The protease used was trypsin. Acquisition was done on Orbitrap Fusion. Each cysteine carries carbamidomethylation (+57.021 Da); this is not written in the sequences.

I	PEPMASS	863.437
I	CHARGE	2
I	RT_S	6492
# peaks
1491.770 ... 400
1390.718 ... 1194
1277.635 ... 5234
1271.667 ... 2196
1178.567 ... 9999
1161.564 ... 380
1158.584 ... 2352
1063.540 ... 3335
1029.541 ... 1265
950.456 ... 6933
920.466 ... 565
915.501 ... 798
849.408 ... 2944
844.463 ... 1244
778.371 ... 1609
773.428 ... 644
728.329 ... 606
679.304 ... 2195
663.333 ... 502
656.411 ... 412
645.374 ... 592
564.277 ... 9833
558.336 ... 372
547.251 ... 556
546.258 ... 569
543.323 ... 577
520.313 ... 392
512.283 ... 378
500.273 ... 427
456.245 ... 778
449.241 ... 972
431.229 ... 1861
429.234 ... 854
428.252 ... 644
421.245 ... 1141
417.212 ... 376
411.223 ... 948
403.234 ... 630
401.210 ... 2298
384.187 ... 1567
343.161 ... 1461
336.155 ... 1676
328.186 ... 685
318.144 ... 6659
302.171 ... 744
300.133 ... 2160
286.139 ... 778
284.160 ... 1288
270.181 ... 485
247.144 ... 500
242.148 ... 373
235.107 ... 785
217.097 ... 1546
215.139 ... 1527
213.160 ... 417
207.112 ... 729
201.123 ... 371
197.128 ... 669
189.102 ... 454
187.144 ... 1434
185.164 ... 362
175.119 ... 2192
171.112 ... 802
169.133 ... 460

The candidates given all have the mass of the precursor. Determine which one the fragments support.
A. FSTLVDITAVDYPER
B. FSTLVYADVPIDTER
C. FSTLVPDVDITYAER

A = FSTLVDITAVDYPER. Totals of matched b and y ions: 16 for A, 8 for B and 8 for C.

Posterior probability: 0.99
Peak assignments:
- 171.112: internal-AV
- 175.119: y1
- 185.164: internal-LV-CO
- 187.144: internal-TL-CO
- 197.128: internal-TL-H2O
- 207.112: a2
- 213.160: internal-LV
- 215.139: internal-TL
- 217.097: b2-H2O
- 235.107: b2
- 284.160: internal-STL-H2O
- 286.139: internal-AVD
- 302.171: internal-STL
- 318.144: b3-H2O
- 328.186: internal-LVD
- 336.155: b3
- 384.187: y3-NH3
- 401.210: y3
- 421.245: a4
- 429.234: internal-TLVD
- 431.229: b4-H2O
- 449.241: b4
- 547.251: y4-NH3
- 564.277: y4
- 663.333: b6
- 679.304: y5
- 778.371: y6
- 849.408: y7
- 950.456: y8
- 1063.540: y9
- 1178.567: y10
- 1277.635: y11
- 1390.718: y12
- 1491.770: y13